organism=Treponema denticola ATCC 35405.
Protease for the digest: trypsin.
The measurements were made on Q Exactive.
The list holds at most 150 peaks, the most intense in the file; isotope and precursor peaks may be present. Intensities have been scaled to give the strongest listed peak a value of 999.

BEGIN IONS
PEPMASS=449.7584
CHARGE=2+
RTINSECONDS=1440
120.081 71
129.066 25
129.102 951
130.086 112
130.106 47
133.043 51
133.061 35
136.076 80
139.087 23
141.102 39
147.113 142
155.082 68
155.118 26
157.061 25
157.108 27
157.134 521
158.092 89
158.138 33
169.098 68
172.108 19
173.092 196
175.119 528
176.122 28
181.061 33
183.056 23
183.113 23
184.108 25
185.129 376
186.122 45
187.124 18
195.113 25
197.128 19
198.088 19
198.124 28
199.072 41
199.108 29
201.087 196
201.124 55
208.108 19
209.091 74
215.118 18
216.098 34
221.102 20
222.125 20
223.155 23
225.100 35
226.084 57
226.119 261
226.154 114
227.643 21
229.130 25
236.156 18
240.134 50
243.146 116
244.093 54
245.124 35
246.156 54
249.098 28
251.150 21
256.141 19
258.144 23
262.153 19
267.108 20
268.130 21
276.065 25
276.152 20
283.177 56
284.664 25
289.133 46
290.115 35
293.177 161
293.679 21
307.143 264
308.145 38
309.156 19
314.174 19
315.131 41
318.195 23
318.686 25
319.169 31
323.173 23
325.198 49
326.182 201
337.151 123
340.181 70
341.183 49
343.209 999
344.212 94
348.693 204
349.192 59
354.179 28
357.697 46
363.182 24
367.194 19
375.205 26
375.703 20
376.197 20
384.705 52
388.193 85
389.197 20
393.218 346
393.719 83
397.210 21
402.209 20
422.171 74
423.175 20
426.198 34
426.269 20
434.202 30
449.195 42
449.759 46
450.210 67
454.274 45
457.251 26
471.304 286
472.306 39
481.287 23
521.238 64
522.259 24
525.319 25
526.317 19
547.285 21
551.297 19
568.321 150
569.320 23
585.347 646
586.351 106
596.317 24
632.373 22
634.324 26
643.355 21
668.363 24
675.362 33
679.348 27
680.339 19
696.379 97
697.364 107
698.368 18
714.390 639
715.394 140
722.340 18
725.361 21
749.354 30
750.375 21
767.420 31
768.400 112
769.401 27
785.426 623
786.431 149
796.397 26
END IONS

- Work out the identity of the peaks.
  PA-28 internal = 141.102; y(1)-18 = 157.108; a(2) = 157.134; y(1)-17 = 158.092; a(2) M+1 = 158.138; PA internal = 169.098; AE-28 internal = 173.092; y(1) = 175.119; y(1) M+1 = 176.122; b(2) = 185.129; AE internal = 201.087; EN-28 internal = 216.098; EN-18 internal = 226.084; KP internal = 226.154; y(4)-17^2 = 227.643; y(2)-17 = 229.130; y(4)^2 = 236.156; NK internal = 243.146; EN internal = 244.093; y(2) = 246.156; y(5)-17^2 = 284.664; y(5)^2 = 293.177; y(5)^2 M+1 = 293.679; b(3) = 314.174; AEN internal = 315.131; y(3)-18 = 325.198; y(3)-17 = 326.182; y(3) = 343.209; y(3) M+1 = 344.212; y(6)-18^2 = 348.693; y(6)-18^2 M+1 = 349.192; y(6)^2 = 357.697; y(7)-17^2 = 384.705; y(7)^2 = 393.218; y(7)^2 M+1 = 393.719; p^2 = 449.759; y(4)-17 = 454.274; y(4) = 471.304; y(4) M+1 = 472.306; y(5)-17 = 568.321; y(5)-17 M+1 = 569.320; y(5) = 585.347; y(5) M+1 = 586.351; y(6)-18 = 696.379; y(6)-17 = 697.364; y(6)-17 M+1 = 698.368; y(6) = 714.390; y(6) M+1 = 715.394; y(7)-18 = 767.420; y(7)-17 = 768.400; y(7)-17 M+1 = 769.401; y(7) = 785.426; y(7) M+1 = 786.431

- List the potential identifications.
  IAENKPAR
ID confidence: firm

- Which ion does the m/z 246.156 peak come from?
  At m/z 246.156: y(2), corresponding to the last 2 residues (AR), charge 1+.